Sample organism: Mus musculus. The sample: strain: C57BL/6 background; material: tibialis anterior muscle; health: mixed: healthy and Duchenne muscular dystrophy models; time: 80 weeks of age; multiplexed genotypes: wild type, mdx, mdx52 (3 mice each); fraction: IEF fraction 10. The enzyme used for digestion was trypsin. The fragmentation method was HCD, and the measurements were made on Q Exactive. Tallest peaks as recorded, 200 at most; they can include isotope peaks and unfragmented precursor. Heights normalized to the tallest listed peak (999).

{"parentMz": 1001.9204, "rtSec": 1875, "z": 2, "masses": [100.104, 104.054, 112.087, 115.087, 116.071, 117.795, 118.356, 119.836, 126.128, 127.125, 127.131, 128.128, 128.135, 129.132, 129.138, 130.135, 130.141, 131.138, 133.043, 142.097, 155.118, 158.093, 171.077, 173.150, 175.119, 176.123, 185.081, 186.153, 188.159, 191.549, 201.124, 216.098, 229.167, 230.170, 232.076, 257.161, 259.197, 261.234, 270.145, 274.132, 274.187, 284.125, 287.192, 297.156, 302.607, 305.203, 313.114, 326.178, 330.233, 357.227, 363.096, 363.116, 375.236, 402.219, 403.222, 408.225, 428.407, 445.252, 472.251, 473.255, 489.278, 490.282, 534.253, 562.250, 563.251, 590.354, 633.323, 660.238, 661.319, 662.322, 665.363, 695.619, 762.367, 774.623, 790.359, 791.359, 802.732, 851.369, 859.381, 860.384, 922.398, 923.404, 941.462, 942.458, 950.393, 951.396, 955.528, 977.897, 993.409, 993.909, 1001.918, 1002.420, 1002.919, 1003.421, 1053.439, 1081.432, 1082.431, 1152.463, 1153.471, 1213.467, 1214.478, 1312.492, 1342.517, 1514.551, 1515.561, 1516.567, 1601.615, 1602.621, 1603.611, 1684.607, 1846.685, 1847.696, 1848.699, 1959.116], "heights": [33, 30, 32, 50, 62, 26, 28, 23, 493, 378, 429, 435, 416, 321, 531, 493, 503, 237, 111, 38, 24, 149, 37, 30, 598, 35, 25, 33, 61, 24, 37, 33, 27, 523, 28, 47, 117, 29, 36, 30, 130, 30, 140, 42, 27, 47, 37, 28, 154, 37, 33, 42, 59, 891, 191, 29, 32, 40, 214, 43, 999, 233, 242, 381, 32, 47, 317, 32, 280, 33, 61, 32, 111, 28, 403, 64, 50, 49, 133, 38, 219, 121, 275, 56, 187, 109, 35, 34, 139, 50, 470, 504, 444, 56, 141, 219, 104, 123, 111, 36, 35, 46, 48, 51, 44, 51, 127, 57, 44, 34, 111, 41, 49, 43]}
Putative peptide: (tmt)-GDC(cam)VEC(cam)MAC(cam)SDNTVR, almost certain
Formula: C73[13C]4H128N23[15N]O30S4; Calculated mass: 2001.8216 Da; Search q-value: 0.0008; Protein match: Mannose-6-phosphate isomerase (Mpi, Q924M7); Location: 281-295; Observed mass: 2001.826 Da
Ions assigned: 104.054 -> immonium M; 112.087 -> immonium R-NH3; 126.128 -> reporter; 127.125 -> reporter; 127.131 -> reporter; 128.128 -> reporter; 128.135 -> reporter; 129.132 -> reporter; 129.138 -> reporter; 130.135 -> reporter; 130.141 -> reporter; 131.138 -> reporter; 133.043 -> immonium C(cam); 158.093 -> y_1-NH3; 175.119 -> y_1; 176.123 -> y_1+i; 201.124 -> internal TV; 216.098 -> internal NT; 230.170 -> intact tag; 232.076 -> internal AC(cam); 257.161 -> y_2-NH3; 259.197 -> a_1; 274.187 -> y_2; 287.192 -> b_1; 357.227 -> y_3-H2O; 363.096 -> internal C(cam)SD; 363.116 -> internal C(cam)MA; 375.236 -> y_3; 402.219 -> b_2; 403.222 -> b_2+i; 472.251 -> y_4-NH3; 473.255 -> y_4-NH3+i; 489.278 -> y_4; 490.282 -> y_4+i; 534.253 -> a_3; 562.250 -> b_3; 563.251 -> b_3+i; 633.323 -> a_4; 661.319 -> b_4; 662.322 -> b_4+i; 762.367 -> a_5; 790.359 -> b_5; 791.359 -> b_5+i; 851.369 -> y_7; 922.398 -> y_8; 923.404 -> y_8+i; 950.393 -> b_6; 951.396 -> b_6+i; 993.409 -> parent-NH3^2; 993.909 -> parent-NH3^2+i; 1001.918 -> parent^2; 1002.420 -> parent^2+i; 1002.919 -> parent^2+2i; 1003.421 -> parent^2+3i; 1053.439 -> y_9; 1081.432 -> b_7; 1082.431 -> b_7+i; 1152.463 -> b_8; 1153.471 -> b_8+i; 1213.467 -> y_10; 1214.478 -> y_10+i; 1312.492 -> b_9; 1342.517 -> y_11; 1514.551 -> b_11; 1515.561 -> b_11+i; 1516.567 -> b_11+2i; 1601.615 -> y_13; 1602.621 -> y_13+i; 1603.611 -> y_13+2i